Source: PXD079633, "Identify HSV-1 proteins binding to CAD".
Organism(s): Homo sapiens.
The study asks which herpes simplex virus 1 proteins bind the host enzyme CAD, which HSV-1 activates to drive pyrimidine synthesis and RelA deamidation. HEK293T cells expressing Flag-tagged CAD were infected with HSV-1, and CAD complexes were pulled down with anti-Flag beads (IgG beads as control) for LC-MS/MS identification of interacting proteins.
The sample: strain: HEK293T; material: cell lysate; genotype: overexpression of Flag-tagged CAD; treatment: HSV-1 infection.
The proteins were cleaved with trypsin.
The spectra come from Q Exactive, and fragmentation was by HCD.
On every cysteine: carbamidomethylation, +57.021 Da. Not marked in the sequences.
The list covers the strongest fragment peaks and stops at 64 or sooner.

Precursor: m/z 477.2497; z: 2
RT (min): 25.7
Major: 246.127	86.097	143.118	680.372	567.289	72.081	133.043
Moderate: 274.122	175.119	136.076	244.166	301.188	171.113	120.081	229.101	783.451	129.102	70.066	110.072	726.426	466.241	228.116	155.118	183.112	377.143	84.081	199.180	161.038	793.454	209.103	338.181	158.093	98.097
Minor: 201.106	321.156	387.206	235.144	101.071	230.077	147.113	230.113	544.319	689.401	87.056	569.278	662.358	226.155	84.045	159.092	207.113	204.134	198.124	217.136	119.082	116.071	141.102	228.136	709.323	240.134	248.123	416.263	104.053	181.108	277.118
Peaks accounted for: 175.119 = y1+; 338.181 = y2+; 466.241 = y3+; 567.289 = y4+; 680.372 = y5+; 793.454 = y6+; 274.122 = b2+; 387.206 = b3+; 158.093 = y1-NH3+; 321.156 = y2-NH3+; 662.358 = y5-H2O+; 133.043 = a1+; 246.127 = a2+; 230.113 = internal TQ; 84.045 = imm. Q-NH3; 86.097 = imm. L/I; 101.071 = imm. Q; 136.076 = imm. Y
Interpretation: CLLTQYR (very high)
Modifications: only the fixed ones | Calculated mass: 952.4800 Da | Error: +5.0 ppm | Intensity explained: 52% | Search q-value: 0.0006 | Protein match: Multifunctional protein CAD (CAD, P27708) | Location: 2092-2098 | Measured neutral mass: 952.485 Da | Order taken from the database: none